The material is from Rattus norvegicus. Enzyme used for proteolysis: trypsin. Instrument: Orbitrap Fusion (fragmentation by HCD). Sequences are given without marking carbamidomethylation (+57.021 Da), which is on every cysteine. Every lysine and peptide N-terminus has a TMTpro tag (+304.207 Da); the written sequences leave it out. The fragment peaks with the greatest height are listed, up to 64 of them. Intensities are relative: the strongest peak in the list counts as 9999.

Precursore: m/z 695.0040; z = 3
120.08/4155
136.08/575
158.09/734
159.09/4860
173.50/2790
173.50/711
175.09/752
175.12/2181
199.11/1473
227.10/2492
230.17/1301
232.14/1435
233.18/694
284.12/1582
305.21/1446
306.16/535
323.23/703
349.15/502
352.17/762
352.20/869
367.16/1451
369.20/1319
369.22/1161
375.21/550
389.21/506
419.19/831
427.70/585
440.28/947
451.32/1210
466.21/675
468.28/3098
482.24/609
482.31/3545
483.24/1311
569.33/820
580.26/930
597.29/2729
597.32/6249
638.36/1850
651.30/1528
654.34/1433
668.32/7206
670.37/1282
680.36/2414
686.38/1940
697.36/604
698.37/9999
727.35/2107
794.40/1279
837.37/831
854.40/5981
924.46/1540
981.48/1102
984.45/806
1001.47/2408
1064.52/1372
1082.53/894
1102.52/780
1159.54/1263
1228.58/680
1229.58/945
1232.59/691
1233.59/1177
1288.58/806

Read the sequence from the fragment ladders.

The precursor m/z of 695.0040 at charge 3+ translates to a neutral mass of 2081.990 Da.

In the y series, reading runs from the C-terminus and begins at water plus a proton (19.018):
y1 175.12: +156.10 = R
y2 232.14: +57.02 = G
y3 369.20: +137.06 = H
y4 483.24: +114.04 = N
y5 597.29: +114.05 = N
y6 668.32: +71.03 = A
y7 854.40: +186.08 = W
y8 1001.47: +147.07 = F
y9 1102.52: +101.05 = T
y10 1159.54: +57.02 = G
y11 1288.58: +129.04 = E
Final y -> MH+: 794.42 = a stretch that the mass alone does not identify

b series, N-terminal end first, starting from the mass of a proton (1.007):
b1 468.28: +467.27 = Y with the terminal +304.21
b2 597.32: +129.04 = E
b3 698.37: +101.05 = T
b5 924.46: +226.09 = a gap that may be E + P (this step gives no order)
b6 981.48: +57.02 = G
b7 1082.53: +101.05 = T

Between the cleavages of b 698.37 and y 1288.58, by the precursor mass: 97.05 = P

The peptide that matches is YETPEGTFWANNHGR, with a calculated mass of 2081.988 Da.

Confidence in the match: 99%
Matched peaks: 175.12 (y1), 232.14 (y2), 369.20 (y3), 483.24 (y4), 597.29 (y5), 668.32 (y6), 854.40 (y7), 427.70 (y7^2+), 1001.47 (y8), 1102.52 (y9), 1159.54 (y10), 1288.58 (y11), 468.28 (b1), 597.32 (b2), 698.37 (b3), 924.46 (b5), 981.48 (b6), 1082.53 (b7), 158.09 (y1-NH3), 352.17 (y3-NH3), 466.21 (y4-NH3), 580.26 (y5-NH3), 651.30 (y6-NH3), 837.37 (y7-NH3), 419.19 (y7-NH3^2+), 984.45 (y8-NH3), 680.36 (b3-H2O), 1064.52 (b7-H2O), 440.28 (a1), 569.33 (a2), 670.37 (a3), 199.11 (int. TP), 227.10 (int. PE), 284.12 (int. PEG), 120.08 (immonium F), 136.08 (immonium Y), 159.09 (immonium W), 305.21 (cleaved tag)